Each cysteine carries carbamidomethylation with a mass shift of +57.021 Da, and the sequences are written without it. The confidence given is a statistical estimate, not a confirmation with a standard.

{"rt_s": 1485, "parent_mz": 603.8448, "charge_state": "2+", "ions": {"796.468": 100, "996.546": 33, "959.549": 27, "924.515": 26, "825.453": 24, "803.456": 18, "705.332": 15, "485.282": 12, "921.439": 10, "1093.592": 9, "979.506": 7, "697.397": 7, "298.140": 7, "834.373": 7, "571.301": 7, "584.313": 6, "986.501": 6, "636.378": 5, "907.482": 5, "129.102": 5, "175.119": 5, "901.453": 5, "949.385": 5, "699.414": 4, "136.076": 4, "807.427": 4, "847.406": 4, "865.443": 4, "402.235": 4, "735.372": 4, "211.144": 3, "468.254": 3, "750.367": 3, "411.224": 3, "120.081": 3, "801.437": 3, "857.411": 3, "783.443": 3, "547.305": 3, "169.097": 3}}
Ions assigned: y1 at 175.12 | y4 at 485.28 | y6 at 699.41 | y7 at 796.47 | y9 at 996.55 | y10 at 1093.59 | y10++ at 547.31 | b2 at 211.14 | b4 at 411.22 | y4-NH3 at 468.25 | internal PA at 169.10 | internal PAE at 298.14
Top hit: LPAEPTIPNVR
Reliability: 0.99
PTMs: none
Formula: C54H91N15O16
Monoisotopic mass: 1205.6768 Da
Matched intensity: 45%
Bond coverage: 6 of 10
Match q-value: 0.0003
Protein match: Glycylpeptide N-tetradecanoyltransferase (PPAR00522_LOCUS17394, A0A7S0VEK5)
Protein positions: 235-245
Residues the ladder does not order: A3-E4, T6-I7, P8-V10

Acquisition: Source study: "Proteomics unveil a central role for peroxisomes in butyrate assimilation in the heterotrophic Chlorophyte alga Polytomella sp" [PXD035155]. Taxonomy: Polytomella sp. SAG 198.80. Proteins were digested with trypsin. For these measurements the instrument was Q Exactive HF.